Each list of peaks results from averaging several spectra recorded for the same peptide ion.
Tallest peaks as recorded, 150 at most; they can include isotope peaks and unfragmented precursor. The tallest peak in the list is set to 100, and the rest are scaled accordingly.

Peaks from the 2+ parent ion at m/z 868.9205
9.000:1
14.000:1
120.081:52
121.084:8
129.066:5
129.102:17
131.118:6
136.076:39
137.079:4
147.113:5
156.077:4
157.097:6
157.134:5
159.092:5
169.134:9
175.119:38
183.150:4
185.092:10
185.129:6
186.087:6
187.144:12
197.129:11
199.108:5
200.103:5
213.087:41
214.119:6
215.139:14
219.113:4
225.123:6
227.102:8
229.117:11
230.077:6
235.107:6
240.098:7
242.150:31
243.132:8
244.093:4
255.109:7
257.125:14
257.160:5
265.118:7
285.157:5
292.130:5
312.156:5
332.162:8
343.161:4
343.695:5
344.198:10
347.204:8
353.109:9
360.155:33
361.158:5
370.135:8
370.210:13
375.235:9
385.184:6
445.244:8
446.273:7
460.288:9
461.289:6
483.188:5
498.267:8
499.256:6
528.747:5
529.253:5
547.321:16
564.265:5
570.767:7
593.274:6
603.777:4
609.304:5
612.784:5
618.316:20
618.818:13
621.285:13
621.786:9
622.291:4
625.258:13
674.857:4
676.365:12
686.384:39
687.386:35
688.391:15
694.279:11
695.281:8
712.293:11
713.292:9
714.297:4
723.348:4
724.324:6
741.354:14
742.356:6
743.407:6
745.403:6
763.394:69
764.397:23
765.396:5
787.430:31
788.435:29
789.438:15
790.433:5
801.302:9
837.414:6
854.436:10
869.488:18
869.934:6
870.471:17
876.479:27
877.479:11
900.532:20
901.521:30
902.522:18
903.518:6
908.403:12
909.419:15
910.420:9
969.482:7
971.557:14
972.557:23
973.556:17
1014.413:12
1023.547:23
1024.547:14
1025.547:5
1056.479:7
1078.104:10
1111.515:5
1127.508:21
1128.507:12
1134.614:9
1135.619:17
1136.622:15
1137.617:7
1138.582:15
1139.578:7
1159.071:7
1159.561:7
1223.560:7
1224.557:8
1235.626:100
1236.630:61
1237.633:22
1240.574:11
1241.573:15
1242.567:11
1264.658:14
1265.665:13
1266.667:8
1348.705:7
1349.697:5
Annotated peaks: y1 (175.119) | y3 (375.235) | y4 (446.273) | y5 (547.321) | y6 (676.365) | y7 (763.394) | y8 (876.479) | y9 (1023.547) | y10 (1138.582) | y11 (1235.626) | y11²⁺ (618.316) | y12 (1348.705) | y12²⁺ (674.857) | internal PDF (360.155) | imm(F) (120.081) | imm(F) 13C (121.084) | internal PDF 13C (361.158) | y11²⁺ 13C (618.818) | y7 13C (764.397) | y7 13C2 (765.396) | y8 13C (877.479) | y9 13C (1024.547) | y9 13C2 (1025.547) | y10 13C (1139.578) | y11 13C (1236.630) | y11 13C2 (1237.633) | y12 13C (1349.697)
First choice: DN[+0.9840]GTLPDFISETASIR
Reliability: confident
Mods: deamidation on N2; Chemical formula: C74H117N19O29; Calculated mass: 1735.8265 Da; Backbone bonds with an ion: 11 of 15; Source protein: Malate synthase A (aceB, P08997)

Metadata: Sample species: Escherichia coli. Peptides were fragmented with HCD.